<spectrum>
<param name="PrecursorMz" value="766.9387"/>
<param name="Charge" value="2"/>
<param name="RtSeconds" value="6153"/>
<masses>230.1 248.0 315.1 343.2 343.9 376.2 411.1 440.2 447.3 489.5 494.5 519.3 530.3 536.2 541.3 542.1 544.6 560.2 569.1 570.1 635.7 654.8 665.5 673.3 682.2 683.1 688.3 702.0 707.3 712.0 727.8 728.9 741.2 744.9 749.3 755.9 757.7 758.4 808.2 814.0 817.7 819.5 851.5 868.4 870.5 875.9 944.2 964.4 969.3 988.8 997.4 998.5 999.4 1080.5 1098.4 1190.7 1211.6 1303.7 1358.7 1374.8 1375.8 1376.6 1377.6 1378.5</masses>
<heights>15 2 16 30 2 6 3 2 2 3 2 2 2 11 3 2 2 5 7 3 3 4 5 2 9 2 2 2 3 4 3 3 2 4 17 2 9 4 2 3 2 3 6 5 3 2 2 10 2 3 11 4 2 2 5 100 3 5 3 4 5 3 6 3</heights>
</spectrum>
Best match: [TMT6plex]-LPEIWETLFR
Estimated confidence: 0.99
Close rivals: none in contention
PTMs: a TMT 6/10/11-plex tag on the N-terminus | Theoretical neutral mass: 1531.8602 Da | Mass error: +1.8 ppm | Backbone bonds with an ion: 9 of 9 | Source protein: Proteasome adapter and scaffold protein ECM29 (ECPAS, Q5VYK3) | Observed mass: 1531.863 Da | Stretches of unproven order: none
Fragment assignments: 536.2 is y4, 964.4 is y7, 1190.7 is y9, 343.2 is b1, 440.2 is b2, 569.1 is b3, 682.2 is b4, 868.4 is b5, 997.4 is b6, 1098.4 is b7, 1211.6 is b8, 1358.7 is b9, 519.3 is y4-NH3, 1080.5 is b7-H2O, 315.1 is a1, 541.3 is a3, 757.7 is parent-H2O 2+, 570.1 is b3 13C, 683.1 is b4 13C, 998.5 is b6 13C

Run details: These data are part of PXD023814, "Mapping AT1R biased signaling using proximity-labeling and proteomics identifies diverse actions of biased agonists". Species: Homo sapiens. Digest: trypsin. Spectra were acquired by CID fragmentation. Fragments were measured at unit resolution, so match them within 0.5 m/z.